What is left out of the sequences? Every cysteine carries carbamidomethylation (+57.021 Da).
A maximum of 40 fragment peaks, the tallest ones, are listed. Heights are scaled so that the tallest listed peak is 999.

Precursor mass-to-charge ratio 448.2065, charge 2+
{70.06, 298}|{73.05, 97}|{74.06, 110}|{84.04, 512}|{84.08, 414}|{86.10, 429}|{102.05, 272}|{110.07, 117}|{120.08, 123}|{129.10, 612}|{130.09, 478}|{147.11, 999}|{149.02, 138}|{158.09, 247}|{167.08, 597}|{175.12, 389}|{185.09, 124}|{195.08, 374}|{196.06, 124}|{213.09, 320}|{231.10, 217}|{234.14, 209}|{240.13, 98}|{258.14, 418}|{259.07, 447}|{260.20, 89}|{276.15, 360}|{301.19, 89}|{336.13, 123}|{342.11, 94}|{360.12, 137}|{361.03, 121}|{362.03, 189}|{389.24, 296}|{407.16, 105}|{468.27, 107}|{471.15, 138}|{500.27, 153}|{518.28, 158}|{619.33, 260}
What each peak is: {"immonium T": 74.06, "immonium E-H2O": 84.04, "immonium K-NH3": 84.08, "immonium L/I": 86.10, "a1": 102.05, "y1-H2O": 129.10, "y1-NH3": 130.09, "y1": 147.11, "b2-CH4SO": 213.09, "internal TE": 231.10, "y2-H2O": 258.14, "b2-H2O": 259.07, "y2": 276.15, "b3-H2O": 360.12, "y3": 389.24, "y4-H2O": 500.27, "y4": 518.28, "y5": 619.33}
Call: EM[Oxidation]TEIEK - almost certain
Calculated mass: 894.4004 Da
Bonds covered: 5 of 6
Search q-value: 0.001
Taxon: Homo sapiens
Residues the ladder does not order: E1-M2

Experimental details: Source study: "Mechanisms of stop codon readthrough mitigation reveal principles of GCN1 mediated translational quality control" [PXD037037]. The study covers Caenorhabditis elegans and Homo sapiens. Proteolytic enzyme: trypsin. Acquisition details: instrument Q Exactive HF, fragmentation HCD.